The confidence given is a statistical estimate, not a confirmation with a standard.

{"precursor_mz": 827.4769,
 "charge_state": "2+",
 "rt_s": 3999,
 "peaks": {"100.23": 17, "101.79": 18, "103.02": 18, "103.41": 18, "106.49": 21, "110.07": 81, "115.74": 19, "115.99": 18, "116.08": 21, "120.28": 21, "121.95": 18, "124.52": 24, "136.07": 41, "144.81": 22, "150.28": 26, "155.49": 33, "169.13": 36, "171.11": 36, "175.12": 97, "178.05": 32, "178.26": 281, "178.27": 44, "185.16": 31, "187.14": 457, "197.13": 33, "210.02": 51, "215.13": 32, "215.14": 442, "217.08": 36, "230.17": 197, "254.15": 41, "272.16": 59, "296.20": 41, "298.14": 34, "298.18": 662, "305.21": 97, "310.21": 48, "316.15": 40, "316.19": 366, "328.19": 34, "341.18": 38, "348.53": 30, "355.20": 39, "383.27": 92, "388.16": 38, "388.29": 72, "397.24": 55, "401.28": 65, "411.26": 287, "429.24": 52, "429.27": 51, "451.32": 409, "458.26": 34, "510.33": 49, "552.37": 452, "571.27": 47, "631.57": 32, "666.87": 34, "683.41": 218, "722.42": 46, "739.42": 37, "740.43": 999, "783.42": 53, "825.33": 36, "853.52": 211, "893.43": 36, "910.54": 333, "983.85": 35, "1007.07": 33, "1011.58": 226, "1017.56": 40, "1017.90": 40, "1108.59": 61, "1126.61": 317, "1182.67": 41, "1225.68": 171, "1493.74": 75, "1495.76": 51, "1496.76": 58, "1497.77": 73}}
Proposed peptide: TLTIVDTGIGMTK[TMTpro]
Estimated confidence: possible
Also possible: TLTLVDTGIGMTK[TMTpro], possible
Mass alone cannot separate the I and L versions.
Observed mass: 1652.939 Da
Peak labels for the leading candidate:
- 171.11: internal GI
- 187.14: a2
- 197.13: b2-18
- 215.14: b2
- 217.08: internal DT
- 254.15: internal TGI-18
- 272.16: internal TGI
- 298.14: internal VDT-18
- 298.18: b3-18
- 305.21: whole tag
- 316.15: internal VDT
- 316.19: b3
- 328.19: internal IVD
- 401.28: a4
- 411.26: b4-18
- 429.24: internal TIVD
- 429.27: b4
- 451.32: y1
- 510.33: b5-18
- 552.37: y2
- 683.41: y3
- 722.42: y4-18
- 740.43: y4
- 783.42: b8-18
- 853.52: y5
- 910.54: y6
- 1011.58: y7
- 1108.59: y8-18
- 1126.61: y8
- 1225.68: y9

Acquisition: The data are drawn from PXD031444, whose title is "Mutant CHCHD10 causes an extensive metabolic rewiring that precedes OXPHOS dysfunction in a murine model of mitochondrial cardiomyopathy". Origin (species): Mus musculus. Recorded for this sample: material: heart. The proteins had been digested by trypsin. The instrument was Orbitrap Fusion Lumos, and the fragmentation method was HCD.